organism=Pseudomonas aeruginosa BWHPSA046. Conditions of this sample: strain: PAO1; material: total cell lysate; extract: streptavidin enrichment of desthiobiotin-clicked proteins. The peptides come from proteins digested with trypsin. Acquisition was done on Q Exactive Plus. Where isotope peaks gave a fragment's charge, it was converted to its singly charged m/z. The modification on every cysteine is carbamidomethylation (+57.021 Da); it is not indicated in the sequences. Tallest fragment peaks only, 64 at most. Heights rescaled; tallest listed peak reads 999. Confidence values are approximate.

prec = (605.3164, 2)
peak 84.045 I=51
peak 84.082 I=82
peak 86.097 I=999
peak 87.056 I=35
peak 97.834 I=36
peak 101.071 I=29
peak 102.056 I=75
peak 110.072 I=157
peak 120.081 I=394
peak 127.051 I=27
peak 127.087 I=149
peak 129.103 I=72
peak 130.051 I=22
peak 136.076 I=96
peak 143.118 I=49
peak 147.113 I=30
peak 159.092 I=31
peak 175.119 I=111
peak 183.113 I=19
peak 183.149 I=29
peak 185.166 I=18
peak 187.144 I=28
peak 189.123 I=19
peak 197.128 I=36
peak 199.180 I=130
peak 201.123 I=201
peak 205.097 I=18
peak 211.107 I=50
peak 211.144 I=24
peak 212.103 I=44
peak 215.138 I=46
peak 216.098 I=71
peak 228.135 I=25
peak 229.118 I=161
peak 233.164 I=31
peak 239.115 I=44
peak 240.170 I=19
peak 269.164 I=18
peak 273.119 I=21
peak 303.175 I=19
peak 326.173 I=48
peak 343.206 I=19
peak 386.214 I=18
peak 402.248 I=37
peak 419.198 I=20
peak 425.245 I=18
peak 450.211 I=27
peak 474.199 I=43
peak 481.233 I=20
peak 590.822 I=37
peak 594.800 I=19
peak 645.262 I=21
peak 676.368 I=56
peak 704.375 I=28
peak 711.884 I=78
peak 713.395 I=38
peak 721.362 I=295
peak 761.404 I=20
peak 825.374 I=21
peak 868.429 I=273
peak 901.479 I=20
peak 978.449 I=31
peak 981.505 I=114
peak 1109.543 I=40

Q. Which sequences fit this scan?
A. EVLFGFDVQR (near certain, 99%)

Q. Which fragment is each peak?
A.
- 84.045: immonium E-18
- 86.097: immonium L/I
- 101.071: immonium Q
- 102.056: a1
- 120.081: immonium F
- 175.119: y1
- 201.123: a2
- 205.097: internal-FG
- 211.107: b2-18
- 228.135: internal-VQ
- 229.118: b2
- 303.175: y2
- 402.248: y3
- 721.362: y6
- 868.429: y7
- 981.505: y8

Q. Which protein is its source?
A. DNA-3-methyladenine glycosylase I (tag, A0A069PZF7), residues 58 to 67 (not unique: other genes encoding it, 1).